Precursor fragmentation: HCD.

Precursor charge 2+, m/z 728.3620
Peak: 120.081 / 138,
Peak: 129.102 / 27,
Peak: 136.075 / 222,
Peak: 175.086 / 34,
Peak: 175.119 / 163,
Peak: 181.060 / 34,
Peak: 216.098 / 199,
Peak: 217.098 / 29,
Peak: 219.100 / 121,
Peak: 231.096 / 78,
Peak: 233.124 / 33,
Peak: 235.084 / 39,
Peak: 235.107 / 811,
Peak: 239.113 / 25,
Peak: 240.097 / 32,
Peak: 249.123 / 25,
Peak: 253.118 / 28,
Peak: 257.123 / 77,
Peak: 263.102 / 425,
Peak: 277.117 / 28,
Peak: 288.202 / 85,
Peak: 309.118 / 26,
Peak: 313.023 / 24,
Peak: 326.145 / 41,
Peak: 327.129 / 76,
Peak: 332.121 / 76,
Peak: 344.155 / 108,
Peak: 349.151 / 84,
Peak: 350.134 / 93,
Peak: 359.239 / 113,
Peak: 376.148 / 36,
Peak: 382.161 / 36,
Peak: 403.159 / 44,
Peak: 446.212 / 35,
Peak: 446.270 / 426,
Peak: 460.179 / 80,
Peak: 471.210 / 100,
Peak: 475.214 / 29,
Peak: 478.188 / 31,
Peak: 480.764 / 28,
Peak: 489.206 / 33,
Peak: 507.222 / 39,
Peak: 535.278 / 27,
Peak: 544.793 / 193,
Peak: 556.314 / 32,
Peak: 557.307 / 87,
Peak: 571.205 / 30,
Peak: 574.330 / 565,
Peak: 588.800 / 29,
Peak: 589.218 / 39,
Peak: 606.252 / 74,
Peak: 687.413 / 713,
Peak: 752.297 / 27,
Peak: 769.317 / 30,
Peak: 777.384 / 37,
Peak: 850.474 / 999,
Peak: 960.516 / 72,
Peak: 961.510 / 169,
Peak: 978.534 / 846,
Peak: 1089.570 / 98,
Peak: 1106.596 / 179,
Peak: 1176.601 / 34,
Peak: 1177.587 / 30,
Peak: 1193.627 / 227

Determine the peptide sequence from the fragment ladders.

The precursor m/z of 728.3620 at charge 2+ translates to a neutral mass of 1454.709 Da.

y series, read from the C-terminus, starting from water plus a proton (19.018):
y1 175.119: +156.101 = R
y2 288.202: +113.083 = L/I
y3 359.239: +71.037 = A
y4 446.270: +87.031 = S
y5 574.330: +128.060 = Q
y6 687.413: +113.083 = L/I
y7 850.474: +163.061 = Y
y8 978.534: +128.060 = Q
y9 1106.596: +128.062 = Q
y10 1193.627: +87.031 = S
Delta mass, final y ion to intact peptide (MH+): 262.09 = perhaps D + F, or M + M (order unknown)

b series (read from the N-terminus; start 1.007, a proton):
b2 263.102: +262.095 = perhaps D + F, or M + M (order unknown)
b3 350.134: +87.032 = S
b4 478.188: +128.054 = Q
b5 606.252: +128.064 = Q
b6 769.317: +163.065 = Y

Partial sequence: <gap 262.095>SQQYLQSALR. L is written for L/I.

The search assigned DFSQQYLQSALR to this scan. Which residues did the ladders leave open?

The gap of 262.095 is DF, calculated 262.095.
Total: 1454.715 Da calculated, 1454.709 Da from the precursor.

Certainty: 99%
Peak labels: 120.081 -> Imm-F, 136.075 -> Imm-Y, 175.119 -> y1, 216.098 -> int. SQ, 235.107 -> a2, 257.123 -> int. QQ, 263.102 -> b2, 288.202 -> y2, 326.145 -> int. SQQ-H2O, 332.121 -> b3-H2O, 344.155 -> int. SQQ, 350.134 -> b3, 359.239 -> y3, 446.270 -> y4, 460.179 -> b4-H2O, 478.188 -> b4, 480.764 -> y8-H2O^2, 507.222 -> int. SQQY, 544.793 -> y9-H2O^2, 556.314 -> y5-H2O, 557.307 -> y5-NH3, 574.330 -> y5, 588.800 -> y10-NH3^2, 589.218 -> b5-NH3, 606.252 -> b5, 687.413 -> y6, 769.317 -> b6, 850.474 -> y7, 960.516 -> y8-H2O, 961.510 -> y8-NH3, 978.534 -> y8, 1089.570 -> y9-NH3, 1106.596 -> y9, 1176.601 -> y10-NH3, 1193.627 -> y10